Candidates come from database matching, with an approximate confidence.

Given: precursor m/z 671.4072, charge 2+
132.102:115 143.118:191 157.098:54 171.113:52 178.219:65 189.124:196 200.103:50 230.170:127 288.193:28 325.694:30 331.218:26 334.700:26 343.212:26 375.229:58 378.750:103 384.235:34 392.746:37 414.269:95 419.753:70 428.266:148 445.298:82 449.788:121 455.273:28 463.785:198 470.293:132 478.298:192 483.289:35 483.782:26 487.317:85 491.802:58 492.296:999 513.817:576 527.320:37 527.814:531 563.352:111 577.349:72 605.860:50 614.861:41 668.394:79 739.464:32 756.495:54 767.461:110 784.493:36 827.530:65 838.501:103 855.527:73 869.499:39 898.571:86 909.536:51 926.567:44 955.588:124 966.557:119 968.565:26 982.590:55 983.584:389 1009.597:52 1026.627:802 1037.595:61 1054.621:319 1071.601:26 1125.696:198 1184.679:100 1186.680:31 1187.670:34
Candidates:
1. [TMT6plex]-TRPTVAAGAVGL	99%
Mods: a TMT 6/10/11-plex tag on the N-terminus | Elemental formula: C56[13C]4H105N16[15N]O17 | Theoretical neutral mass: 1340.7979 Da | Backbone bonds with an ion: 9 of 11 | Taxon: Mus musculus | Precursor neutral mass: 1340.800 Da | Cleavage: one end was not made by the enzyme
Assignments:
* 132.10 = y1
* 157.10 = VG internal
* 171.11 = y2-H2O
* 189.12 = y2
* 200.10 = AAG internal
* 230.17 = intact tag
* 288.19 = y3
* 331.22 = b1
* 419.75 = b6-NH3^2+
* 428.27 = b6^2+
* 455.27 = b7-NH3^2+
* 463.79 = b7^2+
* 470.29 = b2-NH3
* 483.29 = b8-H2O^2+
* 483.78 = b8-NH3^2+
* 487.32 = b2
* 492.30 = b8^2+
* 527.81 = b9^2+
* 577.35 = b10^2+
* 605.86 = b11^2+
* 668.39 = b4-NH3
* 756.50 = a5
* 767.46 = b5-NH3
* 784.49 = b5
* 827.53 = a6
* 838.50 = b6-NH3
* 855.53 = b6
* 898.57 = a7
* 909.54 = b7-NH3
* 926.57 = b7
* 955.59 = a8
* 966.56 = b8-NH3
* 983.58 = b8
* 1026.63 = a9
* 1037.60 = b9-NH3
* 1054.62 = b9

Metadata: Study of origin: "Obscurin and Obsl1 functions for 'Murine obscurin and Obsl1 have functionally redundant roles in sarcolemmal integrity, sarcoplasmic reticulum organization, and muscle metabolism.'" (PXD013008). The sample was taken from Mus musculus. Sample conditions: run type: fraction series; material: soleus muscle. Proteolytic enzyme: trypsin. Instrument = LTQ Orbitrap Elite; fragmentation = HCD.